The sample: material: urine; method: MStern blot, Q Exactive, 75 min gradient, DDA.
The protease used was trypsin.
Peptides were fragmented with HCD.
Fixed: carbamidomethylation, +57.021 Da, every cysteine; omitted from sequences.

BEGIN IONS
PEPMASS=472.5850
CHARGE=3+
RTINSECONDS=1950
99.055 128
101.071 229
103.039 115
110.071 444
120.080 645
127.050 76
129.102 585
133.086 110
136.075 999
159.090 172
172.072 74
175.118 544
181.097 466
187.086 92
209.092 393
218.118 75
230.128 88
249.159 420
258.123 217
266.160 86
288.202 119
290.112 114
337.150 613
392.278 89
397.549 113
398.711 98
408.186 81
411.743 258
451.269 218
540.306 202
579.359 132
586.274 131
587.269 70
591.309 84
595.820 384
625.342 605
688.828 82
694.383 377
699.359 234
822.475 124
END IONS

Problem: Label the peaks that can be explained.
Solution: 175.12 y1; 288.20 y2; 451.27 y3; 579.36 y4; 694.38 y5; 822.48 y6; 411.74 y6(2+); 540.31 y8(2+); 209.09 b2; 337.15 b3; 408.19 b4; 595.82 y9-NH3(2+); 181.10 a2; 230.13 internal AW-CO; 258.12 internal AW; 101.07 imm Q; 136.08 imm Y; 159.09 imm W

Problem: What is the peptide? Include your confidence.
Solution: {"(-17.03)-QPQAWKDKYIR": "firm, 99%"}

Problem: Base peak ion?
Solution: The identity of the m/z 136.075 peak is imm Y: the immonium ion of tyrosine.